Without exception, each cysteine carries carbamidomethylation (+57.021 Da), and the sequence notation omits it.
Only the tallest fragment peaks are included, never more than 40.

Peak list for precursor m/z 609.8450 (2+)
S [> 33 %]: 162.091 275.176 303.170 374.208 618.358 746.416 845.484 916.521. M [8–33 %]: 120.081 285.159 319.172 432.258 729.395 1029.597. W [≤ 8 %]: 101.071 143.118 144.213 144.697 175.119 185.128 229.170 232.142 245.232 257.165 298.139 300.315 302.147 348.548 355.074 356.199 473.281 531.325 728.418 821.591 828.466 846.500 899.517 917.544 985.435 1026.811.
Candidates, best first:
1. (ac)-FLAVQSVISGR - 99%
Mods: acetylation on the N-terminus
Bonds covered: 10 of 10
Species: Homo sapiens
Measured neutral mass: 1217.675 Da
Fragment ions:
- imm(Q), 101.071
- imm(F), 120.081
- a1, 162.091
- y1, 175.119
- LA internal, 185.128
- y2, 232.142
- a2, 275.176
- b2-H2O, 285.159
- y3-NH3, 302.147
- b2, 303.170
- y3, 319.172
- b3-H2O, 356.199
- b3, 374.208
- y4, 432.258
- b4, 473.281
- y5, 531.325
- y6, 618.358
- y7-NH3, 729.395
- y7, 746.416
- y8, 845.484
- y9, 916.521
- y10, 1029.597

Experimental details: Biological source: Homo sapiens. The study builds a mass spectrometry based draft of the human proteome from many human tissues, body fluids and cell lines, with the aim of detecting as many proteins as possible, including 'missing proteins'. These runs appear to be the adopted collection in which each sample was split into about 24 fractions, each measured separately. Proteolysis was carried out with trypsin. The method of fragmentation was HCD.